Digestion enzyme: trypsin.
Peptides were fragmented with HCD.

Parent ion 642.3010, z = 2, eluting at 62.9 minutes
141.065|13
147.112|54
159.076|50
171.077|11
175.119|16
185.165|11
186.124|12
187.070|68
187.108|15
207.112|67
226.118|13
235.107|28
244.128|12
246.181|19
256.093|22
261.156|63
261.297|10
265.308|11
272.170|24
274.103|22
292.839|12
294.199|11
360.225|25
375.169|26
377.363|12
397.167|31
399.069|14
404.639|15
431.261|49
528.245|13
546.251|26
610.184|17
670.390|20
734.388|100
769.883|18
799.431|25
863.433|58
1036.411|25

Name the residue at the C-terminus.
K, lysine.

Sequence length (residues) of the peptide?
12 amino acid residues.

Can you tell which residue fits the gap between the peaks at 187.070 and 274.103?
Delta = 87.033; match: serine (S) (residue mass 87.032).

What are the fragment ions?
147.112 is y1; 159.076 is a2; 187.070 is b2; 207.112 is int. SF-CO; 235.107 is int. SF; 244.128 is y2-NH3; 256.093 is b3-H2O; 261.156 is y2; 274.103 is b3; 360.225 is y3; 375.169 is int. GM[Oxidation]VA; 431.261 is y4; 670.390 is y7-CH4SO; 734.388 is y7; 799.431 is y8-CH4SO; 863.433 is y8

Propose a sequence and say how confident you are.
* GESFEGM[Oxidation]VAVNK, confident

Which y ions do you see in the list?
y1, y2, y3, y4, y7 and y8.

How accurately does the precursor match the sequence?
+0.9 ppm, based on a calculated m/z of 642.3005.

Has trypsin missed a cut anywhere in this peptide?
No.